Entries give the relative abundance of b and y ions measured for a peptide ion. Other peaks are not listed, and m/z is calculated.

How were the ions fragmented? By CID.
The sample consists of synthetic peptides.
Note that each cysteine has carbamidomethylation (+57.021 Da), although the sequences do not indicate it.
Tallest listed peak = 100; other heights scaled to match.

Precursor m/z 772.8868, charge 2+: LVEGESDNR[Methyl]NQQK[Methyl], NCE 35
289.187: 3% = y2,
342.202: 3% = b3,
399.224: 5% = b4,
408.228: 40% = y6²⁺,
417.246: 7% = y3,
465.741: 2% = y7²⁺,
509.257: 25% = y8²⁺,
528.266: 10% = b5,
531.289: 15% = y4,
573.779: 9% = y9²⁺,
602.289: 98% = y10²⁺,
615.298: 8% = b6,
628.797: 4% = b11²⁺,
666.811: 57% = y11²⁺,
692.826: 6% = b12²⁺,
701.405: 1% = y5,
716.345: 9% = y12²⁺,
730.325: 21% = b7,
815.448: 100% = y6,
930.475: 11% = y7,
1014.485: 9% = b9,
1017.507: 18% = y8,
1128.528: 9% = b10,
1146.550: 2% = y9,
1203.571: 10% = y10,
1256.587: 14% = b11,
1332.614: 11% = y11,
1384.645: 19% = b12

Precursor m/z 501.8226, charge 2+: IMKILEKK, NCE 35
147.113: 13% = y1,
243.659: 4% = b4²⁺,
245.132: 16% = b2,
259.171: 2% = y4²⁺,
275.208: 55% = y2,
300.201: 1% = b5²⁺,
315.713: 3% = y5²⁺,
364.722: 2% = b6²⁺,
373.227: 20% = b3,
379.760: 52% = y6²⁺,
404.250: 12% = y3,
428.770: 13% = b7²⁺,
445.281: 49% = y7²⁺,
486.311: 45% = b4,
517.334: 38% = y4,
599.395: 22% = b5,
630.419: 65% = y5,
728.438: 83% = b6,
758.513: 100% = y6,
856.532: 53% = b7,
889.554: 11% = y7

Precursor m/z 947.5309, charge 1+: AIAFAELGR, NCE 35
345.224: 94% = y3,
403.234: 14% = b4,
474.267: 29% = y4,
545.304: 22% = y5,
603.314: 100% = b6,
692.373: 41% = y6,
716.398: 35% = b7,
763.410: 42% = y7,
773.419: 16% = b8,
876.494: 11% = y8

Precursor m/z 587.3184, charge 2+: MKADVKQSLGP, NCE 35
260.143: 29% = b2,
286.176: 1% = y3,
315.184: 1% = y6²⁺,
331.180: 9% = b3,
373.208: 3% = y4,
422.232: 1% = y8²⁺,
446.207: 18% = b4,
457.751: 2% = y9²⁺,
501.267: 8% = y5,
521.798: 27% = y10²⁺,
529.787: 1% = b10²⁺,
545.275: 25% = b5,
629.362: 32% = y6,
673.370: 8% = b6,
728.430: 29% = y7,
801.429: 3% = b7,
843.457: 23% = y8,
914.494: 100% = y9,
1042.589: 2% = y10